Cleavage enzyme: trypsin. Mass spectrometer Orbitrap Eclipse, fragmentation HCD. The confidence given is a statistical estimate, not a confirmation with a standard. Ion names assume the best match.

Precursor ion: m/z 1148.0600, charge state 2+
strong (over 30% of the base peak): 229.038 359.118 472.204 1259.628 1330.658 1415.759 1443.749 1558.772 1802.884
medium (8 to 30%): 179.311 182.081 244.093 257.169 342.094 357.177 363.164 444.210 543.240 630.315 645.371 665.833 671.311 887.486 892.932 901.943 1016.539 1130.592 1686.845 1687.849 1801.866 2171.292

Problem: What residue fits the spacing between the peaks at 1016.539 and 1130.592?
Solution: Gap of 114.053 observed, consistent with residue mass 114.043 for asparagine (N).

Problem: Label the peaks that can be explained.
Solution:
y1 182.081
int. EN 244.093
int. IDQ 357.177
int. DQD 359.118
y3-H2O 363.164
int. IDQD 472.204
b10++ 630.315
b5 645.371
b11++ 665.833
b7 887.486
b15-NH3++ 892.932
b8 1016.539
b9 1130.592
b10 1259.628
b11 1330.658
a12 1415.759
b12 1443.749
b13 1558.772
b14 1686.845
b14 isotope 1687.849
b15 1801.866
b15 isotope 1802.884

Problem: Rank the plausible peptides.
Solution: IFLDRLEENEAIDQDLQAY
Match probability: 99%

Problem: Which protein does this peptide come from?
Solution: Protein TANC2 (TANC2, Q9HCD6), residues 595 to 613.

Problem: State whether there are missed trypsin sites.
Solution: The number of missed sites is 1: after R5.

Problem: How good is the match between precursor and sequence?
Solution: theoretical_mz=1148.0606; error=-0.5 ppm.